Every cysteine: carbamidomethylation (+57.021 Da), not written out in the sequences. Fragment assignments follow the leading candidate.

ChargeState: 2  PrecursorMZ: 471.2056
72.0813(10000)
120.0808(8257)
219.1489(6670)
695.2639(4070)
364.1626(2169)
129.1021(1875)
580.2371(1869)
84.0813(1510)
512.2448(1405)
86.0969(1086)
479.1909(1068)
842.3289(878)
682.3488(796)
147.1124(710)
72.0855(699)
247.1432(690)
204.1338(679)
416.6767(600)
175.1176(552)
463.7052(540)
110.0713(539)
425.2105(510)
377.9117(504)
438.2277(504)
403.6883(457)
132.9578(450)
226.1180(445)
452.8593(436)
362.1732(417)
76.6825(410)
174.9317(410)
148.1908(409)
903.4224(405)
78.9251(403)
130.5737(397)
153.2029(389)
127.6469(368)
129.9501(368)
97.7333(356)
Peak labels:
147.11	y1
204.13	y2
364.16	y3
479.19	y4
580.24	y5
695.26	y6
842.33	y7
247.14	b2
362.17	b3
129.10	y1-H2O
219.15	a2
72.08	imm(V)
84.08	imm(K-NH3)
120.08	imm(F)
First choice: VFDTDCGK (99%)
PTMs: only the fixed ones | Explained intensity: 75% | Bonds covered: 7 of 7 | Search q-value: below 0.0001 | From protein: Amidohydrolase (BATR1942_02220, A0ABN3Z6H7) | Position in protein: 365-372 | Stretches of unproven order: none

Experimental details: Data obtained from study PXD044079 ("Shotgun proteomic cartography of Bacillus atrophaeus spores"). The sample was taken from Bacillus atrophaeus ATCC 9372. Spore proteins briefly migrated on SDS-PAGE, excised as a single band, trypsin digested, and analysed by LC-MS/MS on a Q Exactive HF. Sample details: strain: ATCC 9372; material: spores; extract: SDS-PAGE single band, trypsin digest. The digesting enzyme was trypsin. For these measurements the instrument was Q Exactive HF.